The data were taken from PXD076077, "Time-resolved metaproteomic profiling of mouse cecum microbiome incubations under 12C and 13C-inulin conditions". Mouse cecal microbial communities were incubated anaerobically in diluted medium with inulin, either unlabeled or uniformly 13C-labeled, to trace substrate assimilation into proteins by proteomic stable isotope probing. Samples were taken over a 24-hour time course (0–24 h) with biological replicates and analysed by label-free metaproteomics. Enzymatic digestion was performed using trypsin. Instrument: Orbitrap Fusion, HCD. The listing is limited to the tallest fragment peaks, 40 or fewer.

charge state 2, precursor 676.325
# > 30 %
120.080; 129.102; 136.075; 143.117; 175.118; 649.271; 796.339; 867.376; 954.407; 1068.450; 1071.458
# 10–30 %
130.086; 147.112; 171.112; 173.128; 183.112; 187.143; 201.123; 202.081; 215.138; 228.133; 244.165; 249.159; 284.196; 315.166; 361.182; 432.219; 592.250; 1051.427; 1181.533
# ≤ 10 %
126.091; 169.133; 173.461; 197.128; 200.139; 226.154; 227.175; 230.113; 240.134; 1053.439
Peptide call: GIINSAFGC(+57.02)AGER, probability 99%
Mods: carbamidomethylation on C9; Chemical formula: C56H90N18O19S; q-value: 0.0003; Measured neutral mass: 1350.635 Da; Residues whose order the peaks leave open: G1-I2, G11-E12
Fragment ions: 796.339 [y7], 649.271 [y6], 954.407 [y9], 143.117 [a2], 1068.450 [y10], 867.376 [y8], 120.080 [F immonium], 175.118 [y1], 171.112 [b2], 228.133 [internal IN], 1051.427 [y10-NH3], 202.081 [internal NS], 284.196 [b3], 1181.533 [y11], 432.219 [y4], 592.250 [y5], 361.182 [y3], 315.166 [internal INS], 227.175 [internal II], 200.139 [internal IN-CO]